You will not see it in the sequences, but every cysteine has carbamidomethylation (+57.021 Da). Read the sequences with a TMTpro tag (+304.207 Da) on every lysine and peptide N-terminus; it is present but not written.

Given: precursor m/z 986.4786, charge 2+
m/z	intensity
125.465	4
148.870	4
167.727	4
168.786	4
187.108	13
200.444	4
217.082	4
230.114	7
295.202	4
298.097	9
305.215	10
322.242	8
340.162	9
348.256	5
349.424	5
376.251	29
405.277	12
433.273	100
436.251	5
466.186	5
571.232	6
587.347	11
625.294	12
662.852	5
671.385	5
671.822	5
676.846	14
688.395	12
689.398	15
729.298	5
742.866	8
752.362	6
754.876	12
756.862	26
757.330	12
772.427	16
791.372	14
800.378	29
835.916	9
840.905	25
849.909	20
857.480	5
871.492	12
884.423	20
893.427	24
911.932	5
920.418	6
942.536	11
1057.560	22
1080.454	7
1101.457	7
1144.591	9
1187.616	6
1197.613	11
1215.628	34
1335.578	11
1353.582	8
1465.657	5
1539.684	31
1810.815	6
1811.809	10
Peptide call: QPGGQVADSAHCSVSPA (secure)
Modifications: only the fixed ones
Chemical formula: C75[13C]7H131N23[15N]2O29S
Calculated monoisotopic mass: 1970.9441 Da
Mass error: -0.7 ppm
Explained intensity: 66%
Cleavages seen: 13 of 16
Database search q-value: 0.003
Protein match: Ras-specific guanine nucleotide-releasing factor 2 (Rasgrf2, P70392)
Specificity: one end was not made by the enzyme
Residues whose order the peaks leave open: P2-G3, G4-Q5, P16-A17
Interpreted peaks:
mz,ion
187.108,y2
757.330,y7
1101.457,y11
1539.684,y16
433.273,b1
587.347,b3
772.427,b5
871.492,b6
942.536,b7
1057.560,b8
1144.591,b9
1215.628,b10
676.846,b11++
756.862,b12++
800.378,b13++
849.909,b14++
893.427,b15++
1197.613,b10-H2O
791.372,b13-H2O++
840.905,b14-H2O++
884.423,b15-H2O++
405.277,a1
298.097,internal HC
340.162,internal PGGQ
305.215,tag ion

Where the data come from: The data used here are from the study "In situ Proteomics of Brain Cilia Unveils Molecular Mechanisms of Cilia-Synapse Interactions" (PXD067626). Species of origin: Mus musculus. The sample: extract: streptavidin-enriched biotinylated proteins; fraction: fraction 3. Protease for the digest: trypsin. Acquired with HCD fragmentation.